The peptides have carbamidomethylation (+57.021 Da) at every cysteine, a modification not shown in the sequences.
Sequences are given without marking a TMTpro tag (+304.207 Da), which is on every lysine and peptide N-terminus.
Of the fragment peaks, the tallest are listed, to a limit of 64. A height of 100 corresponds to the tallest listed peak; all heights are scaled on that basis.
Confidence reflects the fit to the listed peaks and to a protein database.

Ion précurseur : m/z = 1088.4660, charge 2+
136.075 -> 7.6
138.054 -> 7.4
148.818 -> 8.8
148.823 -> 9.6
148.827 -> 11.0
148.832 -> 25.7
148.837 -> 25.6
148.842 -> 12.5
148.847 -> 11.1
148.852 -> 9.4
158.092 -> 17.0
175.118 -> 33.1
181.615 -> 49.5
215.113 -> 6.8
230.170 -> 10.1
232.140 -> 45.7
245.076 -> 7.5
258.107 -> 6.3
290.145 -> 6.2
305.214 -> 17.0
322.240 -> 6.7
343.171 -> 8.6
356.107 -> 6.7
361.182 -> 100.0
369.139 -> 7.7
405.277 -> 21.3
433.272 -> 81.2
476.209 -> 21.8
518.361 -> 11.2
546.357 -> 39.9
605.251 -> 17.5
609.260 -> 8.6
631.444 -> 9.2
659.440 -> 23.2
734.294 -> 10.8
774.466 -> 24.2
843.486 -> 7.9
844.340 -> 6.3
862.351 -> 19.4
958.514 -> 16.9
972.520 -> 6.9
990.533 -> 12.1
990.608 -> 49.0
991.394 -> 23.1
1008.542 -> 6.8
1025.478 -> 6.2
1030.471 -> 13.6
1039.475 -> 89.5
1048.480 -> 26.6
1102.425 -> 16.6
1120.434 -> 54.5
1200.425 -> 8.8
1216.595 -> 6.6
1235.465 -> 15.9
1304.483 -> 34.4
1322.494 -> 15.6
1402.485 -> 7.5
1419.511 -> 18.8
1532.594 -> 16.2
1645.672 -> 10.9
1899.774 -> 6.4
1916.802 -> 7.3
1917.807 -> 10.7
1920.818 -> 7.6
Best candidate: QLLDS[Phospho]DEEQEEDEGR
Match confidence: 0.99
Mods: phosphorylation on S5; Chemical formula: C78[13C]7H136N21[15N]2O41P; Share of listed intensity explained: 67%; Cleavages seen: 14 of 14; Species: Homo sapiens; Stretches of unproven order: none
Interpreted peaks: y1-NH3 (158.09), y1 (175.12), y2-NH3 (215.11), y2 (232.14), DE internal (245.08), EQ internal (258.11), whole tag (305.21), y3-H2O (343.17), y3 (361.18), a1 (405.28), b1 (433.27), y4 (476.21), a2 (518.36), b2 (546.36), y5 (605.25), a3 (631.44), b3 (659.44), y6 (734.29), b4 (774.47), b5-H3PO4 (843.49), y7-H2O (844.34), y7 (862.35), b6-H3PO4 (958.51), y8 (991.39), precursor-H3PO4^2 (1039.48), y9-H2O (1102.43), y9 (1120.43), b8-H3PO4 (1216.60), y10 (1235.47), y11-H3PO4 (1304.48), y12-H3PO4 (1419.51), y13-H3PO4 (1532.59), y14-H3PO4 (1645.67)

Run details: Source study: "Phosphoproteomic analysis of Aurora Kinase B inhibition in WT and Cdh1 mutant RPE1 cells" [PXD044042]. Sample organism: Homo sapiens. Experimental condition: strain: RPE1; material: cells; tmt mix: wild type and Cdh1 mutant, barasertib and untreated. The digestion used trypsin. Which instrument and fragmentation? Orbitrap Eclipse and HCD.